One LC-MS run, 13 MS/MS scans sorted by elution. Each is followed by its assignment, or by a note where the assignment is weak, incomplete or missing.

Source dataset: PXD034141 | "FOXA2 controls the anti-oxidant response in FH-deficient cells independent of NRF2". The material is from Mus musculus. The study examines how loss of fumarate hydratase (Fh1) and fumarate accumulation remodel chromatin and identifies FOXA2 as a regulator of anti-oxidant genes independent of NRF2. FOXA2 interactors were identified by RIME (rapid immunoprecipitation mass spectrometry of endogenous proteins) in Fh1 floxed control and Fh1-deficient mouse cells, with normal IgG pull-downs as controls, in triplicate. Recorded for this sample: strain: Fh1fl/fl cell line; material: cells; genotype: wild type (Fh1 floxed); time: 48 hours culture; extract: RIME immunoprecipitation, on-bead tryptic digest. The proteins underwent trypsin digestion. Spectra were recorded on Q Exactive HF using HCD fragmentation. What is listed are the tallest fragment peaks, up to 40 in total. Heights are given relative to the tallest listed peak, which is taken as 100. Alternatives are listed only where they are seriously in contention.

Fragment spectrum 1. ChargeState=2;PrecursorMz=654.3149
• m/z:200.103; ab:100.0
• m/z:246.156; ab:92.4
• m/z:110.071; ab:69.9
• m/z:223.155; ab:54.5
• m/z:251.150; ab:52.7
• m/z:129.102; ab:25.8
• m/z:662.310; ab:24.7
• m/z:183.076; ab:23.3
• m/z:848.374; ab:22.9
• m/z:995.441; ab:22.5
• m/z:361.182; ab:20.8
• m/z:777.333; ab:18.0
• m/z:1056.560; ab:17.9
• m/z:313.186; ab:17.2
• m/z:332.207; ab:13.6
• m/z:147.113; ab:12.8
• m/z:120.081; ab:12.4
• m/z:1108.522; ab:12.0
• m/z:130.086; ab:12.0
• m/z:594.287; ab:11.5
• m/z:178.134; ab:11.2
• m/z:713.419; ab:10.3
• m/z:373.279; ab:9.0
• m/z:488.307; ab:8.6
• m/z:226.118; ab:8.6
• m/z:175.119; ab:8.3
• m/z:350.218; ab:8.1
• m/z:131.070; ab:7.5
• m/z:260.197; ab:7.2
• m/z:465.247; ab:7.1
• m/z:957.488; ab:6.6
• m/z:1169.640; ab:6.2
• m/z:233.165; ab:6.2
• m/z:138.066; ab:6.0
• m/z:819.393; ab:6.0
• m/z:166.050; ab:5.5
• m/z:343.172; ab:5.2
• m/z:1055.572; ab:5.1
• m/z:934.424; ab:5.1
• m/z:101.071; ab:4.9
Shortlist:
#1 AQIFAN[+0.9840]SVDN[+0.9840]AR, very strong
Fragment annotation: y1 175.12; y2 246.16; y3 361.18; y6 662.31; y7 777.33; y8 848.37; y9 995.44; y10 1108.52; b2 200.10; b3 313.19; y3-H2O 343.17; b2-NH3 183.08; imm Q 101.07; imm F 120.08

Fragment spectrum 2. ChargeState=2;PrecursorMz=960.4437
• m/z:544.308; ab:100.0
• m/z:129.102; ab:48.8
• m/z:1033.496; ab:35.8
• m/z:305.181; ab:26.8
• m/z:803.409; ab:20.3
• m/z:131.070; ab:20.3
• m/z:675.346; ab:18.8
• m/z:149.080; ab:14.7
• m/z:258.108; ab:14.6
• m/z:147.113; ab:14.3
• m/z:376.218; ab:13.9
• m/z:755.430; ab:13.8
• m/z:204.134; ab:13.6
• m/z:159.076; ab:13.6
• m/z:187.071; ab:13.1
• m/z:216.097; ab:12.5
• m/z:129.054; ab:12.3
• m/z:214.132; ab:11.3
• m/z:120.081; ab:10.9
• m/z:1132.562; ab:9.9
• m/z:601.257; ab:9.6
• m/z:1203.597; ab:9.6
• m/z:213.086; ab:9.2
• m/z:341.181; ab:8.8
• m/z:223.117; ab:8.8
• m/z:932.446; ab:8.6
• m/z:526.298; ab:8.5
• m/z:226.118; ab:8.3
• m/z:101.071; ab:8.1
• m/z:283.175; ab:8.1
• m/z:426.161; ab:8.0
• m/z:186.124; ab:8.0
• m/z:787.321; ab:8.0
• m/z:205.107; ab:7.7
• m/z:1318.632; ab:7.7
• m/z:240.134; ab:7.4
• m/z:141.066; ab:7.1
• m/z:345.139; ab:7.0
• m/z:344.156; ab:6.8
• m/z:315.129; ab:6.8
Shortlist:
#1 N[+0.9840]AASQQDAVTEGAMPAATGK with an M+1 precursor, strong
Fragment annotation: y1 147.11; y2 204.13; y3 305.18; y4 376.22; y6 544.31; y7 675.35; y9 803.41; y10 932.45; y11 1033.50; y12 1132.56; y13 1203.60; y14 1318.63; b2 187.07; b3 258.11; b4 345.14; b6 601.26; b8 787.32; y1-H2O 129.10; y2-H2O 186.12; y6-H2O 526.30; a2 159.08; int SQ 216.10; int PAA 240.13; int QDA 315.13; int PAAT 341.18; int SQQ 344.16; imm Q 101.07

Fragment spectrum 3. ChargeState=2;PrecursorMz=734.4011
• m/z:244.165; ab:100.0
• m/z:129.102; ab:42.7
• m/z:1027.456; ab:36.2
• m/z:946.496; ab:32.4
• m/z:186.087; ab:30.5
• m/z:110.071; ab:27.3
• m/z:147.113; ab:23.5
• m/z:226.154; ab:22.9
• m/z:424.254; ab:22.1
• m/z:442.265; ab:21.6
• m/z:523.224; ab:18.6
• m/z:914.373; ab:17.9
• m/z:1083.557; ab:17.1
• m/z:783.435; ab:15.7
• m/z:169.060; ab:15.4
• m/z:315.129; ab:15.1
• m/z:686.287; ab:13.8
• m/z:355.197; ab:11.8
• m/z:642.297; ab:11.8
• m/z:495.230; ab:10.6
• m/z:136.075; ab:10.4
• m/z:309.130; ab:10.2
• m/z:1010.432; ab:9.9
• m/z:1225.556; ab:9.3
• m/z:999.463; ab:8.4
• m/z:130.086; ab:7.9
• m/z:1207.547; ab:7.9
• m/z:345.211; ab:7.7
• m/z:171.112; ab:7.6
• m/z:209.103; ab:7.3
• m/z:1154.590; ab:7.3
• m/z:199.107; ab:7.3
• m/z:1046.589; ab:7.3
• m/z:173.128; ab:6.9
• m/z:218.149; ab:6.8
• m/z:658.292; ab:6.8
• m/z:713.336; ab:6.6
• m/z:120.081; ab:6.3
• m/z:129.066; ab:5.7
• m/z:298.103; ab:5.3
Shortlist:
#1 NGHITMK[+114.0317]QLIAK, very weak
Fragment annotation: y1 147.11; y2 218.15; y8 1046.59; b3 309.13; y1-H2O 129.10; y1-NH3 130.09; imm H 110.07

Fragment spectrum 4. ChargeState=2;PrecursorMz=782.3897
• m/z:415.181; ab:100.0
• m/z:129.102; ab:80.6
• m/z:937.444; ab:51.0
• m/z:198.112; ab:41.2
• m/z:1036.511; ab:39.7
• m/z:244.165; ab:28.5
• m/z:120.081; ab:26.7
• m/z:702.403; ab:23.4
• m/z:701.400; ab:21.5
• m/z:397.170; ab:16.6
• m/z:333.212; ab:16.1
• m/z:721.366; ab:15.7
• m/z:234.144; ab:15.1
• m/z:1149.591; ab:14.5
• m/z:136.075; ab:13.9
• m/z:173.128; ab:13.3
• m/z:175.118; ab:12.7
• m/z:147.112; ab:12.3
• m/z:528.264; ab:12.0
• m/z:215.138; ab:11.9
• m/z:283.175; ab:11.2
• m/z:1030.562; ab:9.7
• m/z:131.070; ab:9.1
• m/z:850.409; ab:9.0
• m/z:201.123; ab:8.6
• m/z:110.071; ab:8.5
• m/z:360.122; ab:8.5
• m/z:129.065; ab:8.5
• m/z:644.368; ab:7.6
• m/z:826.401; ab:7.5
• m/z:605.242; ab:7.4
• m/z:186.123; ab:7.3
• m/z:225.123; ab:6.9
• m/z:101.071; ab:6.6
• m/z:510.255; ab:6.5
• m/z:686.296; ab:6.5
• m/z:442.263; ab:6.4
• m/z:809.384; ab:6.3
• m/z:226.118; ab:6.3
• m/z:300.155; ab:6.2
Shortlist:
#1 DGK[+114.0317]LVSESSDVVSK, strong
Fragment annotation: y1 147.11; y2 234.14; y3 333.21; y7 721.37; y8 850.41; y9 937.44; y10 1036.51; y11 1149.59; b3 415.18; b4 528.26; y1-H2O 129.10; b3-H2O 397.17; b4-H2O 510.26; int GK[+114.0317] 300.16

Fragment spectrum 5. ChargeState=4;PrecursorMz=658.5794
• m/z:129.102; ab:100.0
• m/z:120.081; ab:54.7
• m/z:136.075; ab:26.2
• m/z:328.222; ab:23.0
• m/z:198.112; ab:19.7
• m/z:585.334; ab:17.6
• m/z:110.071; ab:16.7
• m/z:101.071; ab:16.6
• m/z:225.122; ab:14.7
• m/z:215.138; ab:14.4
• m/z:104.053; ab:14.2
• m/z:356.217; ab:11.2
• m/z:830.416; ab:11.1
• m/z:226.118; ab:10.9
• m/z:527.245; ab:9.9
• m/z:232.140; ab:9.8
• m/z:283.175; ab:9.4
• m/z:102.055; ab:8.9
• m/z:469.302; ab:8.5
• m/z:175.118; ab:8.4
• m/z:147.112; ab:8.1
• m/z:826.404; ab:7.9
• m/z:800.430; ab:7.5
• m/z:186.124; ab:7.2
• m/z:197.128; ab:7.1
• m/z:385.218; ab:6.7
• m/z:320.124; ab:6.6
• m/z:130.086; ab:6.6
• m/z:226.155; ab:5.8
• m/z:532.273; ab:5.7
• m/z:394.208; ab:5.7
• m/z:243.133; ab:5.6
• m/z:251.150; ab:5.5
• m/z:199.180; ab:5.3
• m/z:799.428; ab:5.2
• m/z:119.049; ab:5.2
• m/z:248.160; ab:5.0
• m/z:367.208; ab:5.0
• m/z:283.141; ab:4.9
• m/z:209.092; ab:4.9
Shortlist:
#1 K[+114.0317]LLEGEESRLESGMQNMSIHTK, weak
Fragment annotation: y1 147.11; y2 248.16; y3 385.22; y5 585.33; y7 830.42; b2 356.22; b3 469.30; y1-H2O 129.10; y1-NH3 130.09; y3-H2O 367.21; a1 215.14; a2 328.22; imm Q 101.07; imm E 102.06; imm M 104.05; imm H 110.07

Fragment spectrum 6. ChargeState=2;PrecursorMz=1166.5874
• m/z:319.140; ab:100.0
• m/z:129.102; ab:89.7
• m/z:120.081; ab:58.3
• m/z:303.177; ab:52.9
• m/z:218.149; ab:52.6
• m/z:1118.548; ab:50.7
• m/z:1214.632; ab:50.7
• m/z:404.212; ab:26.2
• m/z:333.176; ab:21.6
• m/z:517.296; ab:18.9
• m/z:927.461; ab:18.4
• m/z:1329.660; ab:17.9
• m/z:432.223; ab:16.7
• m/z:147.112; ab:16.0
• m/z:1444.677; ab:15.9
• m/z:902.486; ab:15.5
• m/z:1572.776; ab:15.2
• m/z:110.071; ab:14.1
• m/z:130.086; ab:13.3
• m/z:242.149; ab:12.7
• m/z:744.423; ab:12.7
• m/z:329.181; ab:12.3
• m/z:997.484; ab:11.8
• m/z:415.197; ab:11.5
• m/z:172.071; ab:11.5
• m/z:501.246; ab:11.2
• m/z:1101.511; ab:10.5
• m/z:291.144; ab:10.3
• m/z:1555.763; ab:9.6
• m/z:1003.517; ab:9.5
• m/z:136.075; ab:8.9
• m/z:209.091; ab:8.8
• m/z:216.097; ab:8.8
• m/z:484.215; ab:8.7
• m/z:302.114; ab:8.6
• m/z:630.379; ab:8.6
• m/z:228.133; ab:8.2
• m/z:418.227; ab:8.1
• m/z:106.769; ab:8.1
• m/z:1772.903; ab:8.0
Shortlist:
#1 NGFIQSLKDDPSQSANLLADAK, moderate
Fragment annotation: y1 147.11; y2 218.15; y3 333.18; y4 404.21; y5 517.30; y6 630.38; y7 744.42; y9 902.49; y12 1214.63; y13 1329.66; y14 1444.68; y15 1572.78; y17 1772.90; b2 172.07; b3 319.14; b4 432.22; b9 1003.52; b10 1118.55; y1-H2O 129.10; y1-NH3 130.09; y15-NH3 1555.76; b3-NH3 302.11; b4-NH3 415.20; b10-NH3 1101.51; a3 291.14; int QS 216.10; int NL 228.13; int IQ 242.15; int IQS 329.18; imm F 120.08

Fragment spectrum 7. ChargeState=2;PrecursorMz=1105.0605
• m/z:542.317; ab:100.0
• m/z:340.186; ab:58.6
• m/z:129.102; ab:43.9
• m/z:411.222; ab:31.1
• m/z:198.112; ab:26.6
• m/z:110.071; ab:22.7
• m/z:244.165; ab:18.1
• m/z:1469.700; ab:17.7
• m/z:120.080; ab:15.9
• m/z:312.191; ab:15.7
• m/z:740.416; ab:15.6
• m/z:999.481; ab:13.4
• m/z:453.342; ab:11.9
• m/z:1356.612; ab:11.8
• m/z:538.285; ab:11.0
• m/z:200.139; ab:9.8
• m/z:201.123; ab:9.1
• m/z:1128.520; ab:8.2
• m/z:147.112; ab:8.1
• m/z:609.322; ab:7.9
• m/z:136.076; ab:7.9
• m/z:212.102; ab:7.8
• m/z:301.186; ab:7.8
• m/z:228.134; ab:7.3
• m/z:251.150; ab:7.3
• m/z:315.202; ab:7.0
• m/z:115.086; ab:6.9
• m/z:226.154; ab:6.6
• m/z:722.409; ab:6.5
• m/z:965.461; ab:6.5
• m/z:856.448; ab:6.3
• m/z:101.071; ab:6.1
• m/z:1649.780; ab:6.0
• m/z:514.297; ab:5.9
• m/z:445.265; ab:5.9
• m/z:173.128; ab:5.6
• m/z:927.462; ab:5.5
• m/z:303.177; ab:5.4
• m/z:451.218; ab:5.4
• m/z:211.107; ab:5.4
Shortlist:
#1 SLLEGQEAHYNNLPTPK[+114.0317]AI, weak
Fragment annotation: y3 445.27; y4 542.32; y6 740.42; b2 201.12; b9 965.46; b10 1128.52; b12 1356.61; b13 1469.70; y6-H2O 722.41; b15-H2O 1649.78; a2 173.13; int LPT 312.19; int PK[+114.0317]A 411.22; int PTPK[+114.0317] 538.29; int PTPK[+114.0317]A 609.32; imm Q 101.07; imm H 110.07; imm Y 136.08

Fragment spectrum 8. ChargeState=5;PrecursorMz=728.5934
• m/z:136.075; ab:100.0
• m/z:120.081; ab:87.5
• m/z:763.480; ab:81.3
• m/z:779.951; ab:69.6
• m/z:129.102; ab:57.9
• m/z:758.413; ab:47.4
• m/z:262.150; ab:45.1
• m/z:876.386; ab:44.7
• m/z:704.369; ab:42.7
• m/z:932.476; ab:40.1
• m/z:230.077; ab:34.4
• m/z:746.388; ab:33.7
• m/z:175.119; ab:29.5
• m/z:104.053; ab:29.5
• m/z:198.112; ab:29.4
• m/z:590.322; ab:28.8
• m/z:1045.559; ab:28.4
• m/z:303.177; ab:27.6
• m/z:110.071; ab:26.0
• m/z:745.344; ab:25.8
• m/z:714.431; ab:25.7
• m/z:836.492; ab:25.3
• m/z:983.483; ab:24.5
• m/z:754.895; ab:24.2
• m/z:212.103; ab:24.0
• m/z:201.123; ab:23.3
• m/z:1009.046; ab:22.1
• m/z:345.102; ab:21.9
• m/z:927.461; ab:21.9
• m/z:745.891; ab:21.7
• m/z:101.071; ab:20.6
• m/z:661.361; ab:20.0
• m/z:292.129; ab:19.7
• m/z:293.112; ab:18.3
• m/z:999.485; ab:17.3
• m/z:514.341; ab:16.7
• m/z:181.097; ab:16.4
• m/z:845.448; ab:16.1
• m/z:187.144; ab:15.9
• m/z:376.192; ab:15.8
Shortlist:
#1 DPMNRMEIFRLNTIPLFVQLLYSSVENIQR with an M+2 precursor, weak
#2 DPMNRMEIFRLN[+0.9840]TIPLFVQLLYSSVENIQR with an M+1 precursor, very weak
The extra dalton could be deamidation or an isotope peak.
Fragment annotation for the first candidate: y1 175.12; y2 303.18; y6 758.41; y7 845.45; y8 932.48; y11^2 661.36; imm Q 101.07; imm M 104.05; imm F 120.08; imm Y 136.08

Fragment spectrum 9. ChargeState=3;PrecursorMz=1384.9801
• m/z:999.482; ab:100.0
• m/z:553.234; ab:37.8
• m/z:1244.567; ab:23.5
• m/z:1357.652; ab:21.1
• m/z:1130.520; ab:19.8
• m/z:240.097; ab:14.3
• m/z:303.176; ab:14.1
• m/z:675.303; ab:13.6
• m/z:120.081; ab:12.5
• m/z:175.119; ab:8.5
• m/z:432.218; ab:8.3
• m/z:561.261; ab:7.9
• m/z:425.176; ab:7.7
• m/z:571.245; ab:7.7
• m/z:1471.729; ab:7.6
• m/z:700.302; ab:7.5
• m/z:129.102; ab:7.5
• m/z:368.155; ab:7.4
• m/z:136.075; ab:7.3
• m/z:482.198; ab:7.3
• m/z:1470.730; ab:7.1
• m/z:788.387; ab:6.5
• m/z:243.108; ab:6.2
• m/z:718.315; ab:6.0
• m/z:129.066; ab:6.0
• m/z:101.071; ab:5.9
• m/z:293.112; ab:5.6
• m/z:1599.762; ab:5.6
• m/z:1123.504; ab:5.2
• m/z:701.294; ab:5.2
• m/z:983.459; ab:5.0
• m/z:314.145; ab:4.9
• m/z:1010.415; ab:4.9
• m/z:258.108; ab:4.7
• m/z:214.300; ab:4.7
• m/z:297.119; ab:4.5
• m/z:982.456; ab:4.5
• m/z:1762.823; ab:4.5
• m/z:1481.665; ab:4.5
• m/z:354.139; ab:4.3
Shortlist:
#1 LNESQ[+0.9840]APKADNNFNKEQQNAFYEILNMPNLNEEQR with an M+1 precursor, very weak
#2 LNESQAPKADNNFNKEQ[+0.9840]QNAFYEILNMPNLNEEQR with an M+1 precursor, very weak
#3 LN[+0.9840]ESQAPKADNNFNKEQQN[+0.9840]AFYEILNMPNLNEEQR, very weak
#4 LN[+0.9840]ESQAPKADNNFN[+0.9840]KEQQNAFYEILNMPNLNEEQR, very weak
Fragment annotation for the first candidate: y1 175.12; y2 303.18; y3 432.22; y4 561.26; y5 675.30; y6 788.39; y8 999.48; y9 1130.52; y10 1244.57; y11 1357.65; y12 1470.73; y13 1599.76; y14 1762.82; y8-NH3 982.46; int EQ-H2O 240.10; int QN 243.11; int EQ 258.11; int YE 293.11; int QNA 314.15; imm Q 101.07; imm F 120.08; imm Y 136.08; y8-NH3 iso1 983.46; y12 iso1 1471.73

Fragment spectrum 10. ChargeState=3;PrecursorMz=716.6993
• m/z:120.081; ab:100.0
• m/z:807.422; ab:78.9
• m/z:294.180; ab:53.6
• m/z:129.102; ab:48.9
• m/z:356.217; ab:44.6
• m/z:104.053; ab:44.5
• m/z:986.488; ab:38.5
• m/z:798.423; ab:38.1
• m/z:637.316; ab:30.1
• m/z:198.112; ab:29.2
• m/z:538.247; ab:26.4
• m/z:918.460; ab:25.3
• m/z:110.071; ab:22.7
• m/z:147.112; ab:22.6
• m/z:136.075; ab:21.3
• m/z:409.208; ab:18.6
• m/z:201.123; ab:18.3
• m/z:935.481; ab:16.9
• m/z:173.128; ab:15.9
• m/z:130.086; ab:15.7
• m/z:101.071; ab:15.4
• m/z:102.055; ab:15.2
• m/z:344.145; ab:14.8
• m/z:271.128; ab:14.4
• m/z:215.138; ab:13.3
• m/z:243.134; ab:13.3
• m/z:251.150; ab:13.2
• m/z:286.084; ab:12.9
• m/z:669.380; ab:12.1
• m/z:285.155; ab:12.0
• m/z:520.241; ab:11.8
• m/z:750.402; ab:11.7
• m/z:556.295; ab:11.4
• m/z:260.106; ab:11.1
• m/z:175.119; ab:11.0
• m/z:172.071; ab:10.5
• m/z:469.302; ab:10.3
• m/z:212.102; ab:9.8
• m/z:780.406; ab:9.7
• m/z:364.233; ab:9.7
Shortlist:
#1 LK[+114.0317]LEAELGNMQGLVEDFK, strong
Fragment annotation: y1 147.11; y2 294.18; y3 409.21; y4 538.25; y5 637.32; y6 750.40; y7 807.42; y8 935.48; b2 356.22; b3 469.30; b5 669.38; b6 798.42; y1-H2O 129.10; y1-NH3 130.09; y4-H2O 520.24; y8-NH3 918.46; b6-H2O 780.41; int GN 172.07; int LE-CO 215.14; int LE 243.13; int MQ 260.11; int LGN 285.16; int VED 344.15; int K[+114.0317]LEA 556.30; imm Q 101.07; imm E 102.06; imm M 104.05; imm F 120.08

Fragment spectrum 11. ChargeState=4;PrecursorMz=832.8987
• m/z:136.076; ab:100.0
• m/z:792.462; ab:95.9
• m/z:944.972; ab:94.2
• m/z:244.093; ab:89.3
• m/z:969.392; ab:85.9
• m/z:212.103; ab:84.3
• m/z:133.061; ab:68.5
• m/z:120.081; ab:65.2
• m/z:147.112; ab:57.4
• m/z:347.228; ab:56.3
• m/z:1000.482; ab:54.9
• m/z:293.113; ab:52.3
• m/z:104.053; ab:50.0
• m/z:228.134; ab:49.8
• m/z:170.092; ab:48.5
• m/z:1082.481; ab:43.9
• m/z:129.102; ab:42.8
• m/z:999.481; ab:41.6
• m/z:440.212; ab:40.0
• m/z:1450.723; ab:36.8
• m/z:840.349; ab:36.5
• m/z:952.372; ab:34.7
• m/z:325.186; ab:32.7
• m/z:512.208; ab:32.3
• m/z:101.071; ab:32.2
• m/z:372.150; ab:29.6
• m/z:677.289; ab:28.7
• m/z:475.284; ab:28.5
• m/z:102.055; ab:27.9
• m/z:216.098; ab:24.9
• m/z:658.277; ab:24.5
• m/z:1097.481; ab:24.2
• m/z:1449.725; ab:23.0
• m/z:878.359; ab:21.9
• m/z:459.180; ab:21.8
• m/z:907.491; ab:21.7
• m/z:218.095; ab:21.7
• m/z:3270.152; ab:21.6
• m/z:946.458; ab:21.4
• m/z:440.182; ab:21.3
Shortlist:
#1 DQQSAFYEILNMPN[+0.9840]LNEEQRN[+0.9840]GFIQSLK, weak
#2 DQQSAFYEILNMPNLN[+0.9840]EEQRN[+0.9840]GFIQSLK, weak
#3 DQQSAFYEILNMPNLNEEQ[+0.9840]RN[+0.9840]GFIQSLK, very weak
#4 DQQSAFYEILNMPNLNEEQR[+0.9840]N[+0.9840]GFIQSLK, very weak
The fragments leave the site open.
Fragment annotation for the first candidate: y1 147.11; y3 347.23; y4 475.28; y7 792.46; y8 907.49; y12 1449.73; y16^2 944.97; b2 244.09; b3 372.15; b4 459.18; b6 677.29; b7 840.35; b8 969.39; b9 1082.48; y1-H2O 129.10; b5-H2O 512.21; b8-NH3 952.37; a2 216.10; int LN 228.13; int YE 293.11; int FYE 440.18; int PN[+0.9840]LN 440.21; imm Q 101.07; imm E 102.06; imm M 104.05; imm F 120.08; imm Y 136.08; y12 iso1 1450.72

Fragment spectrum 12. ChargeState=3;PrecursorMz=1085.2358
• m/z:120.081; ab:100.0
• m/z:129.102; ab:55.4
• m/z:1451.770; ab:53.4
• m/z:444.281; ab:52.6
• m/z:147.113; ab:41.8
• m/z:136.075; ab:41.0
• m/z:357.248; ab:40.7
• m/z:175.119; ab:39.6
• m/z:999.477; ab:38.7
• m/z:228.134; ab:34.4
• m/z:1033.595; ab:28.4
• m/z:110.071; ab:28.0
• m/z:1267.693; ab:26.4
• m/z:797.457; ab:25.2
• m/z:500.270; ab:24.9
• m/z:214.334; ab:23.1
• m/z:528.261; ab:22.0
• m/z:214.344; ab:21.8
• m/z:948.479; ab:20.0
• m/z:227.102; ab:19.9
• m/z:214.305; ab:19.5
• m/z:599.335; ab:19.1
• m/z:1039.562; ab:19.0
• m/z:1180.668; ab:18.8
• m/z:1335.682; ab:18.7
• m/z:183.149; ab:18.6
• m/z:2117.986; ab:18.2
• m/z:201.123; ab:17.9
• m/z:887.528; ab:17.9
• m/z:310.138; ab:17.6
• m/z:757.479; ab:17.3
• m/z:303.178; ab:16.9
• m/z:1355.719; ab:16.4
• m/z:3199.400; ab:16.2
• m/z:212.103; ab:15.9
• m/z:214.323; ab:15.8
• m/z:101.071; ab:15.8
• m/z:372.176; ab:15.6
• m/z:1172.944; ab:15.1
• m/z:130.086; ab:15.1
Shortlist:
#1 VKEELPETLSVLNFDSPSSFFESLISPIK with an M+1 precursor, moderate
#2 VKEELPETLSVLN[+0.9840]FDSPSSFFESLISPIK, very weak
The extra dalton could be deamidation or an isotope peak.
Fragment annotation for the first candidate: y1 147.11; y3 357.25; y4 444.28; y7 757.48; y9 1033.60; y10 1180.67; y11 1267.69; y13 1451.77; b5 599.34; b9 1039.56; y1-H2O 129.10; y1-NH3 130.09; int EEL 372.18; int KEEL 500.27; int PETLS 528.26; imm F 120.08

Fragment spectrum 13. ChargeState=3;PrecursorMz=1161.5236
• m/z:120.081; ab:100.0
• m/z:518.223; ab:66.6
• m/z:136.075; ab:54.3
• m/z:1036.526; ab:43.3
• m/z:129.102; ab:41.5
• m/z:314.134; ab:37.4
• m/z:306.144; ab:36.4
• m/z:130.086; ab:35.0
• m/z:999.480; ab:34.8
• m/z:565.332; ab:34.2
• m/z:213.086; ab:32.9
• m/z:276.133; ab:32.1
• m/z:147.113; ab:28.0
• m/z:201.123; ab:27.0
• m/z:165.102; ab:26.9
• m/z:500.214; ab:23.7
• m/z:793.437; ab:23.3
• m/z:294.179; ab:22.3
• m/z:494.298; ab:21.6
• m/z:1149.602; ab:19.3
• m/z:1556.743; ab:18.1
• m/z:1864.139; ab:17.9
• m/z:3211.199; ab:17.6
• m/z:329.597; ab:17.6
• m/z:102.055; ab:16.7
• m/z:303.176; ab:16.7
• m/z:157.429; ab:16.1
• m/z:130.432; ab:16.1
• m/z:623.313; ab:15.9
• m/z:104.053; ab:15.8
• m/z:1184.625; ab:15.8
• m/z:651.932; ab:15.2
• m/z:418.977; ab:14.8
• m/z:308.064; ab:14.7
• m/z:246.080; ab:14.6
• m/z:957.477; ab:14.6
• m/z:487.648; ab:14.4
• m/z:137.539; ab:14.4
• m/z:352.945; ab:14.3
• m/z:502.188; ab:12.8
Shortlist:
#1 AGNALGGVDNEEEEELGDEAMMALDQN[+0.9840]LASLFK with an M+1 precursor, very weak
#2 AGN[+0.9840]ALGGVDNEEEEELGDEAMMALDQN[+0.9840]LASLFK, very weak
#3 AGNALGGVDN[+0.9840]EEEEELGDEAMMALDQN[+0.9840]LASLFK, very weak
Fragment annotation for the first candidate: y1 147.11; y2 294.18; y4 494.30; y5 565.33; y7 793.44; y9 1036.53; y10 1149.60; y1-H2O 129.10; y1-NH3 130.09; b8-NH3 623.31; imm E 102.06; imm M 104.05; imm F 120.08